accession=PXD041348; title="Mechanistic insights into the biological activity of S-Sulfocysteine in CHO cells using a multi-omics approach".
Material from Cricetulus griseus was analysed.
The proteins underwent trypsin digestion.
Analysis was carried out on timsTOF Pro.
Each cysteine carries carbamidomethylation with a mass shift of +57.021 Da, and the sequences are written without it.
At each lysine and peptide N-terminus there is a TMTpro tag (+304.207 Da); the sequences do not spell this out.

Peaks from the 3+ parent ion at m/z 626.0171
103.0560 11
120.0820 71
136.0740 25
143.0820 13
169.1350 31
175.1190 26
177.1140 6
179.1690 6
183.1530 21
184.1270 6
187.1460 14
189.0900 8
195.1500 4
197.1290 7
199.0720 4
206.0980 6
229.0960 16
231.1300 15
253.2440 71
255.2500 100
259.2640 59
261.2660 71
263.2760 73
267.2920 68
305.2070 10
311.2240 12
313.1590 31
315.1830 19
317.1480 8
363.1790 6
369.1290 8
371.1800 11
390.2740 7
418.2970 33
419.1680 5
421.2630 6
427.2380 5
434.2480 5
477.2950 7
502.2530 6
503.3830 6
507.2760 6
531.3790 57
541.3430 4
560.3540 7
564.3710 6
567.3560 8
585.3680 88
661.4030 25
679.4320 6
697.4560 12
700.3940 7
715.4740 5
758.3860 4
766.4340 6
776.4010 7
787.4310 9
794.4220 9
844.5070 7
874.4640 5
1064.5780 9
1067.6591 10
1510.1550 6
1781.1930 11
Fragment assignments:
175.1190 y1
585.3680 y5
700.3940 y6
787.4310 y7
874.4640 y8
418.2970 b1
531.3790 b2
715.4740 b4
844.5070 b5
567.3560 y5-H2O
697.4560 b4-H2O
503.3830 a2
Potential peptides:
1. LLPSEGTSSDPVTLR 99%
Monoisotopic mass: 1875.0274 Da
Bonds covered: 9 of 14